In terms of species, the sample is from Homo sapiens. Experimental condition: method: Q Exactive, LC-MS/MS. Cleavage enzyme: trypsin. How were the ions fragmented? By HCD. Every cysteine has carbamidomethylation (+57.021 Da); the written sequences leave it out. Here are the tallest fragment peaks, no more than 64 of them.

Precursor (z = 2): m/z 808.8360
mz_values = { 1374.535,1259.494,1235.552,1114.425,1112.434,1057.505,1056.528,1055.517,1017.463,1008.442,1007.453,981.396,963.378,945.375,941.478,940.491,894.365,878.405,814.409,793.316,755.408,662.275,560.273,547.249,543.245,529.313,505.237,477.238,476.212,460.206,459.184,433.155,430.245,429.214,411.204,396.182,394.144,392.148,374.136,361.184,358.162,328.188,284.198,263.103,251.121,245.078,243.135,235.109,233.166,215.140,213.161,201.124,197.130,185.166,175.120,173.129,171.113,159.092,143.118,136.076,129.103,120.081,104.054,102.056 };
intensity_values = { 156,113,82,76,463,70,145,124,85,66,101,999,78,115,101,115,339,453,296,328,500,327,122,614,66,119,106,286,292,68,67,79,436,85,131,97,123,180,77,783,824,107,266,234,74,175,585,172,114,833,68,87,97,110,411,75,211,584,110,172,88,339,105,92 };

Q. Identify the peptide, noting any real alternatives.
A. LEDFMSTMDAN[+0.9840]GER [99%]

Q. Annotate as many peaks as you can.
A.
- imm(E), 102.056
- imm(M), 104.054
- imm(F), 120.081
- y1, 175.120
- a2, 215.140
- internal DF-CO, 235.109
- b2, 243.135
- internal ED, 245.078
- internal DF, 263.103
- b3, 358.162
- y3, 361.184
- internal EDF-H2O, 374.136
- internal EDF, 392.148
- internal DFM, 394.144
- y4-NH3, 459.184
- y4, 476.212
- y5, 547.249
- y6, 662.275
- y7, 793.316
- y8, 894.365
- y9-H2O, 963.378
- y9, 981.396
- y10, 1112.434
- y12, 1374.535